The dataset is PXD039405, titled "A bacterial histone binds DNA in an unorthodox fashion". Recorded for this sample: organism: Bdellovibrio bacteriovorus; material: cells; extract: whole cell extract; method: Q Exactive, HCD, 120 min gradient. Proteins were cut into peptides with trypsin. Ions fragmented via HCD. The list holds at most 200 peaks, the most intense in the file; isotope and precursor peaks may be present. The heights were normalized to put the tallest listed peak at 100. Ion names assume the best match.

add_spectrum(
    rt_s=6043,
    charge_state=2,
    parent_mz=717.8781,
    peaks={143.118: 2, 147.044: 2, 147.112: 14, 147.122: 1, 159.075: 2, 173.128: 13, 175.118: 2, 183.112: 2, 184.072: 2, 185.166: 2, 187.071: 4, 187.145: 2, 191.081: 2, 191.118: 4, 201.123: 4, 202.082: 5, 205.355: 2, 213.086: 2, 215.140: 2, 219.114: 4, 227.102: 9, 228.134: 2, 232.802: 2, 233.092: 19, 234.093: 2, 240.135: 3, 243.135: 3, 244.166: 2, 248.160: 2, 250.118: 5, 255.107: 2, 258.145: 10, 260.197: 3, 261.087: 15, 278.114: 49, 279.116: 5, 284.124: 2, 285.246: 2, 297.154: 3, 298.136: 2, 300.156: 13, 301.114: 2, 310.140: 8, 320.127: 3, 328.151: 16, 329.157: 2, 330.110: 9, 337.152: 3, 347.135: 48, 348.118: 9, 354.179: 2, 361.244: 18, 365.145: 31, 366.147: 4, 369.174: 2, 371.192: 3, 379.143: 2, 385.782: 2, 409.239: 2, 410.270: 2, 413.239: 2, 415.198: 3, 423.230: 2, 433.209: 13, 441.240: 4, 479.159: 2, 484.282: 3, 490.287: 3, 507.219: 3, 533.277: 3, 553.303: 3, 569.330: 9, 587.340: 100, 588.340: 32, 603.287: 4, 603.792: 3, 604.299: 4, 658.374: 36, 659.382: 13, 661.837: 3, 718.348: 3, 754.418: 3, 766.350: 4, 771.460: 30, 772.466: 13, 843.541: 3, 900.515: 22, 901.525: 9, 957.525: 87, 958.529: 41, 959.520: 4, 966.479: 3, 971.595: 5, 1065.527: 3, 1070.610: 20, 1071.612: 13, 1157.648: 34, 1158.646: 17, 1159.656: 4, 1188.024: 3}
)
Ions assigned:
m/z 147.112: y(1) +K
m/z 260.197: y(2) +L
m/z 361.244: y(3) +T
m/z 490.287: y(4) +E
m/z 587.340: y(5) +P
m/z 658.374: y(6) +A
m/z 771.460: y(7) +L
m/z 900.515: y(8) +E
m/z 957.525: y(9) +G
m/z 1070.610: y(10) +L
m/z 1157.648: y(11) +S
m/z 278.114: b(2) +YN
m/z 365.145: b(3) +S
m/z 569.330: y(5)-H2O
m/z 261.087: b(2)-NH3
m/z 347.135: b(3)-H2O
m/z 348.118: b(3)-NH3
m/z 250.118: a(2)
m/z 337.152: a(3)
m/z 159.075: int GE-CO
m/z 173.128: int SL-CO
m/z 183.112: int SL-H2O
m/z 184.072: int NS-H2O
m/z 187.071: int GE
m/z 187.145: int TL-CO
m/z 201.123: int SL
m/z 202.082: int NS
m/z 215.140: int TL
m/z 227.102: int PE
m/z 240.135: int SLG-H2O
m/z 243.135: int EL
m/z 258.145: int SLG
m/z 300.156: int LGE
m/z 310.140: int PET-H2O
m/z 328.151: int PET
m/z 371.192: int GELA
m/z 413.239: int LGEL
m/z 279.116: b(2) M+1
m/z 329.157: int PET M+1
m/z 366.147: b(3) M+1
m/z 588.340: y(5) M+1
m/z 659.382: y(6) M+1
m/z 772.466: y(7) M+1
m/z 901.525: y(8) M+1
m/z 958.529: y(9) M+1
m/z 1071.612: y(10) M+1
m/z 1158.646: y(11) M+1
m/z 1159.656: y(11) M+2
Suggested sequence: YNSLGELAPETLK (99%)
Modifications: none; Molecular formula: C64H103N15O22; Precursor mass error: +1.0 ppm; Cleavages seen: 11 of 12; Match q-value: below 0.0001; Taxon: Bdellovibrio bacteriovorus; Measured neutral mass: 1433.742 Da; Order not fixed by the main ion series: Y1-N2